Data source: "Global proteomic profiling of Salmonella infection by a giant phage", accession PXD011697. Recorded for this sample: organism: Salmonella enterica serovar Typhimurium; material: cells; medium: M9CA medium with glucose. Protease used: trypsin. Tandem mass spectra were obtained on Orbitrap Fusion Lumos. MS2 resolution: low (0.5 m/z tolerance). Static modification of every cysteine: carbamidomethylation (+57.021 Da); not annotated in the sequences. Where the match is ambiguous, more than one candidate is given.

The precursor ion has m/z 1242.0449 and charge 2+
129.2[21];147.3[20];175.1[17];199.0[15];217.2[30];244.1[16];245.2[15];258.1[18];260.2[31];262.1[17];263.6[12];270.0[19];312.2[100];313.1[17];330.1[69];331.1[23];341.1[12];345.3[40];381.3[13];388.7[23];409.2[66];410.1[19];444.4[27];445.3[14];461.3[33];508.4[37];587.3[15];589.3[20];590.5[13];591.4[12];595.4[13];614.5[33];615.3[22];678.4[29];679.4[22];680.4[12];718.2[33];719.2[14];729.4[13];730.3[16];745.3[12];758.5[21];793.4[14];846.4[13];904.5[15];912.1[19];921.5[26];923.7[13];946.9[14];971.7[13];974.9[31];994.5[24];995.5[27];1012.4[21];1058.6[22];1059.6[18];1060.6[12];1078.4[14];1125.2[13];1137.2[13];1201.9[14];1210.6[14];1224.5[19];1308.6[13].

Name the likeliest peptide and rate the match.
DTLMQEYDDKWHQDGLVM(+15.99)DK (99%)

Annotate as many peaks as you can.
| m/z | ion |
|---|---|
| 147.3 | y1 |
| 262.1 | y2 |
| 409.2 | y3 |
| 508.4 | y4 |
| 678.4 | y6 |
| 793.4 | y7 |
| 921.5 | y8 |
| 1058.6 | y9 |
| 217.2 | b2 |
| 330.1 | b3 |
| 461.3 | b4 |
| 589.3 | b5 |
| 129.2 | y1-H2O |
| 904.5 | y8-NH3 |
| 312.2 | b3-H2O |
| 410.1 | y3 iso1 |
| 1059.6 | y9 iso1 |